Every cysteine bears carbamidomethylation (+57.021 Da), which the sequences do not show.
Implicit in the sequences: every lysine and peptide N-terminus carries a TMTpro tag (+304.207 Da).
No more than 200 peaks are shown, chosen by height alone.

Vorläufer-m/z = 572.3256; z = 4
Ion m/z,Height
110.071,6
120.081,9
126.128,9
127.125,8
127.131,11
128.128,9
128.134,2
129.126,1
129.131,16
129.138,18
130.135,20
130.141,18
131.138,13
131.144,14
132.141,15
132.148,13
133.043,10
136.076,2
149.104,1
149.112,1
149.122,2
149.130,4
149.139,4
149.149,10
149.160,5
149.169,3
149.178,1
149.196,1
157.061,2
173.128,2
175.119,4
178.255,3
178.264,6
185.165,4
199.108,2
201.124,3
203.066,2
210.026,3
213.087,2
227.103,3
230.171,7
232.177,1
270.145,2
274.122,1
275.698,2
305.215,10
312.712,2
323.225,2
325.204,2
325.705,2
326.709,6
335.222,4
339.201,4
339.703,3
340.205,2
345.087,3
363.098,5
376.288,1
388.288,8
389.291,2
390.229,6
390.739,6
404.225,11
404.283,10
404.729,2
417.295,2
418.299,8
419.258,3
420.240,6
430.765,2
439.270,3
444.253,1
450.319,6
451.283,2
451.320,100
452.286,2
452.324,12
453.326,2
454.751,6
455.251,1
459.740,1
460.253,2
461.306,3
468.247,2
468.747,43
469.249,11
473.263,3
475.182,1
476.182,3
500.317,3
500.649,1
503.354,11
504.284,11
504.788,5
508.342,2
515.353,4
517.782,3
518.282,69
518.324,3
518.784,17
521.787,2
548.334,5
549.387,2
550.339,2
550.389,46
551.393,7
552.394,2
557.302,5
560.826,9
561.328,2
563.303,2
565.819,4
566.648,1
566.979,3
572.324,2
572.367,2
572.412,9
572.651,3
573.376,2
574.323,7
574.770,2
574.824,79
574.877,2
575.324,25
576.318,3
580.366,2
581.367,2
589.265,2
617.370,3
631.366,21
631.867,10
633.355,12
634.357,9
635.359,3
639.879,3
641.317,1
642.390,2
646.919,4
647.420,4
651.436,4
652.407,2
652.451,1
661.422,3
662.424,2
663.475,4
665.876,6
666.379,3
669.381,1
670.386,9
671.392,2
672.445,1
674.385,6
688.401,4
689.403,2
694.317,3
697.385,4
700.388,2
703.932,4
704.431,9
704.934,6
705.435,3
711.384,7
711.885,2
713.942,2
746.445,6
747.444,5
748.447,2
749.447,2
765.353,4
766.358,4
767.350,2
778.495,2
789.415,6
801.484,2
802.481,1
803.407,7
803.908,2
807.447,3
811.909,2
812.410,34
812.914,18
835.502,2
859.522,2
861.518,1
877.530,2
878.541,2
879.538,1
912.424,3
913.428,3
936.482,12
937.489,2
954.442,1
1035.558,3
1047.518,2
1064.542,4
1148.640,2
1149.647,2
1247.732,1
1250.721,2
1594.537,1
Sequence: DHLHEVLLCSDLVK
Probability: 0.99
Calculated mass: 2285.2699 Da; Precursor error: +1.5 ppm; Intensity explained: 65%; Species: Mus musculus; Measured neutral mass: 2285.273 Da
Ion assignments:
110.071	imm H
126.128	reporter
127.125	reporter
127.131	reporter
128.128	reporter
128.134	reporter
129.126	reporter
129.131	reporter
129.138	reporter
130.135	reporter
130.141	reporter
131.138	reporter
131.144	reporter
132.141	reporter
132.148	reporter
133.043	imm C(cam)
203.066	SD internal
274.122	LC internal
275.698	y(2)^2
305.215	whole tag
345.087	CSD-H2O internal
363.098	CSD internal
404.225	b(4)^2
404.729	b(4)^2 M+1
420.240	b(1)
451.320	y(1)
452.324	y(1) M+1
453.326	y(1) M+2
459.740	b(5)-H2O^2
468.747	b(5)^2
469.249	b(5)^2 M+1
476.182	LCSD internal
504.284	y(6)-H2O^2
504.788	y(6)-H2O^2 M+1
518.282	b(6)^2
518.784	b(6)^2 M+1
550.389	y(2)
551.393	y(2) M+1
552.394	y(2) M+2
557.302	b(2)
560.826	y(7)-H2O^2
561.328	y(7)-H2O^2 M+1
565.819	b(7)-H2O^2
572.324	precursor^4
574.824	b(7)^2
575.324	b(7)^2 M+1
617.370	y(8)-H2O^2
631.366	b(8)^2
631.867	b(8)^2 M+1
642.390	a(3)
663.475	y(3)
670.386	b(3)
671.392	b(3) M+1
711.384	b(9)^2
711.885	b(9)^2 M+1
778.495	y(4)
803.407	b(11)-H2O^2
803.908	b(11)-H2O^2 M+1
807.447	b(4)
812.410	b(11)^2
812.914	b(11)^2 M+1
936.482	b(5)
937.489	b(5) M+1
1035.558	b(6)
1148.640	b(7)
1149.647	b(7) M+1
Likely also present: LPHQFDTLVGER/3 at m/z 572.66, with y(1) 175.119, y(4) 460.253, b(2) 515.353, b(3) 652.407, y(6) 674.385, y(7) 789.415, y(9) 1064.542

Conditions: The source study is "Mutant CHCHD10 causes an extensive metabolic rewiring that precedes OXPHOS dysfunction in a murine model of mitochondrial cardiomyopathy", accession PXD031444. Source species: Mus musculus. The sample: material: heart. Proteins were subjected to digestion with trypsin. MS instrument: Orbitrap Fusion Lumos | fragmentation: HCD.